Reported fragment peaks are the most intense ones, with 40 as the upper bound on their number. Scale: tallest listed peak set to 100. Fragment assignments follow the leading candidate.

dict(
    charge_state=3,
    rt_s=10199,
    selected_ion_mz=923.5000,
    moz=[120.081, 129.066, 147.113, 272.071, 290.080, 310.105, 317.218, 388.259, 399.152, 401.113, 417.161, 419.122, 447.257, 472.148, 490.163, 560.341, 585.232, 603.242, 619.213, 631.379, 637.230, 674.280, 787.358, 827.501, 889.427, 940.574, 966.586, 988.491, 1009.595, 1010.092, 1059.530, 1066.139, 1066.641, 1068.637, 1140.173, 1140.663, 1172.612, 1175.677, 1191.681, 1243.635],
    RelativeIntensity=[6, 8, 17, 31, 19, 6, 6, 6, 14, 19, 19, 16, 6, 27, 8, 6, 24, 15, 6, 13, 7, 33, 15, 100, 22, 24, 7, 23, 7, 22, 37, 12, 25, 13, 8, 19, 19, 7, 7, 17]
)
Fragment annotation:
147.113 y1
447.257 y4
560.341 y5
631.379 y6
827.501 y8
1068.637 y10
1009.595 y20^2
1066.139 y21^2
290.080 b2
419.122 b3
490.163 b4
637.230 b5
272.071 b2-H2O
401.113 b3-H2O
472.148 b4-H2O
619.213 b5-H2O
120.081 imm. F
1010.092 y20^2+i
1066.641 y21^2+i
Call: EC[Carbamidomethyl]EAFLSTRPVGPAALQLPVALNSVK isolated at M+1 90%
Formula: C123H203N33O37S
From protein: Envoplakin (EVPL, Q92817)
Protein's organism: Homo sapiens
Neutral mass: 2767.478 Da (M+1 peak)
Order not fixed by the main ion series: E1-C2, S7-L16, Q17-L18, P19-V20, N23-V25

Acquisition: The origin of the sample is Homo sapiens. Sample conditions: strain: MCF7; material: cell line. Enzyme used for proteolysis: trypsin. Ions fragmented via HCD.